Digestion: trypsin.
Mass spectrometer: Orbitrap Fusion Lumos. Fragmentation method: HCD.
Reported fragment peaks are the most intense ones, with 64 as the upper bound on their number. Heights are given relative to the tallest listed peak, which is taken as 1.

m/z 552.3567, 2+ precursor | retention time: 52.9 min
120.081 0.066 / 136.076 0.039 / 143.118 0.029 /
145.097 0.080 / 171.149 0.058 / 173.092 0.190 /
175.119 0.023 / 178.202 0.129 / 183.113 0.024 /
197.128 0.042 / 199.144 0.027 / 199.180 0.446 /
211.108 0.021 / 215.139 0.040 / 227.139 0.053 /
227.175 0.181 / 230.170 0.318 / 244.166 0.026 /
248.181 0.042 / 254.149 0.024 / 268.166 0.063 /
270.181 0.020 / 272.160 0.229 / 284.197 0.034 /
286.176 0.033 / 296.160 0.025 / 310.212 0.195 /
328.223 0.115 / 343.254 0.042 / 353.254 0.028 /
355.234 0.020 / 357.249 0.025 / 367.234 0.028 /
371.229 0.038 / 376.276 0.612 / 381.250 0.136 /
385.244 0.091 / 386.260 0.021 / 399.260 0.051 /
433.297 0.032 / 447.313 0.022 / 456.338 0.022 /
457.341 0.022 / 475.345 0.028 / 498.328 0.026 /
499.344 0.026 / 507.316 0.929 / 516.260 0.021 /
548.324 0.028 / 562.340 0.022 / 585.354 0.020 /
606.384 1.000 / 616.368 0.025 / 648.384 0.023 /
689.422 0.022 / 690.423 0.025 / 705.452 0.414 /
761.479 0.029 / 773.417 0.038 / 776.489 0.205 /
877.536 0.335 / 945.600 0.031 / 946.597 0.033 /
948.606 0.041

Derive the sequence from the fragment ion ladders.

Charge 2+ and m/z 552.3567 put the neutral mass of the precursor at 1102.699 Da.

y ions, from the C-terminus, starting at water plus a proton (19.018):
y1 376.276: +357.258 = K(+229.16)
y2 507.316: +131.040 = M
y3 606.384: +99.068 = V
y4 705.452: +99.068 = V
y5 776.489: +71.037 = A
y6 877.536: +101.047 = T
MH+ - last y ion: 226.17 = maybe L/I + L/I

Take a proton (1.007) as the start and read the b series from the N-terminus:
b2 227.175: +226.168 = maybe L/I + L/I
b3 328.223: +101.048 = T
b4 399.260: +71.037 = A
b5 498.328: +99.068 = V
Remainder from the last b ion to MH+ minus water: 587.37 = an unread stretch

The steps fix [226.168]TAVVMK[TMT6plex], where a mass stands for residues that they leave open.

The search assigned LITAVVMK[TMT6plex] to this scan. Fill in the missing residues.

226.168 Da is LI, whose residues add up to 226.168.
Peptide mass: 1102.699 Da (calculated).

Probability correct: 0.99
Identified fragments: 606.384 y3, 507.316 y2, 376.276 y1, 199.180 a2, 705.452 y4, 877.536 y6, 230.170 intact tag, 272.160 internal TAV, 776.489 y5, 310.212 b3-H2O, 173.092 internal TA, 227.175 b2, 381.250 b4-H2O, 328.223 b3, 385.244 internal ITAV, 145.097 internal TA-CO, 268.166 internal ITA-H2O, 171.149 internal VV-CO, 399.260 b4, 197.128 internal IT-H2O, 215.139 internal IT, 371.229 internal TAVV, 286.176 internal ITA, 199.144 internal VV, 498.328 b5, 254.149 internal TAV-H2O, 270.181 internal AVV